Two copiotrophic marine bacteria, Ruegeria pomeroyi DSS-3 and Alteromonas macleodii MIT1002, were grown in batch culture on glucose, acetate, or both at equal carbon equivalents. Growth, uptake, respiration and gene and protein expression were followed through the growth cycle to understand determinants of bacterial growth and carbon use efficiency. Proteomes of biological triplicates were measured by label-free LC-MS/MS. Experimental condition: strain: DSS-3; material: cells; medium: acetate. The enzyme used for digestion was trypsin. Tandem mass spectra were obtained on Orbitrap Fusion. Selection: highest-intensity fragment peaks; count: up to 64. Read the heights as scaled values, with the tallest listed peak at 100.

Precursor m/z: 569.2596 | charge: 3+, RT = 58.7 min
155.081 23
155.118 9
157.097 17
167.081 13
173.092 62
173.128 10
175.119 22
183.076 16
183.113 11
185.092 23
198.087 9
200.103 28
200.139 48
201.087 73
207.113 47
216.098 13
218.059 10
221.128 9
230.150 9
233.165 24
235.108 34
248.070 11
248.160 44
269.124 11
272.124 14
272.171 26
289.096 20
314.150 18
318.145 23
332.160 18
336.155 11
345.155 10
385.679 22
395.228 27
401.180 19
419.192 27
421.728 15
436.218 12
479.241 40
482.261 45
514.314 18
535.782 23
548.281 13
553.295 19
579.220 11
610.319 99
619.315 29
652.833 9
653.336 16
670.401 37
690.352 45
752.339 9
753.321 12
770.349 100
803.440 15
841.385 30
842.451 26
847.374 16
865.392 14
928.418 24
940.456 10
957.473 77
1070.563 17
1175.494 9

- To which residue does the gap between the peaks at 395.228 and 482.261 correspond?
  Observed 87.033, residue mass 87.032, matched to serine (S).

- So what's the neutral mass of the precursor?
  The calculation (m/z − 1.00728) × 3 returns 1704.757 Da.

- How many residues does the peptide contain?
  Residues: 16.

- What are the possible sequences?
  AKPSFSC(+57.02)SAC(+57.02)GASFTK
Reliability: high

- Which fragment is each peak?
  - y7, 770.349
- y6, 610.319
- b2, 200.139
- y4, 482.261
- y2, 248.160
- y8, 841.385
- PSFS internal, 419.192
- y3, 395.228
- y9, 928.418
- SFT-H2O internal, 318.145
- y7²⁺, 385.679
- AC(+57.02)G internal, 289.096
- y5, 553.295
- PSF-H2O internal, 314.150
- PSF internal, 332.160
- b8-H2O, 847.374
- b8, 865.392
- GAS internal, 216.098
- y7-NH3, 753.321
- SFT internal, 336.155
- PSFSC(+57.02) internal, 579.220
- b2-NH3, 183.113
- GAS-H2O internal, 198.087
- y2-H2O, 230.150
- y7-H2O, 752.339

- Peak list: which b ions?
  b2 and b8.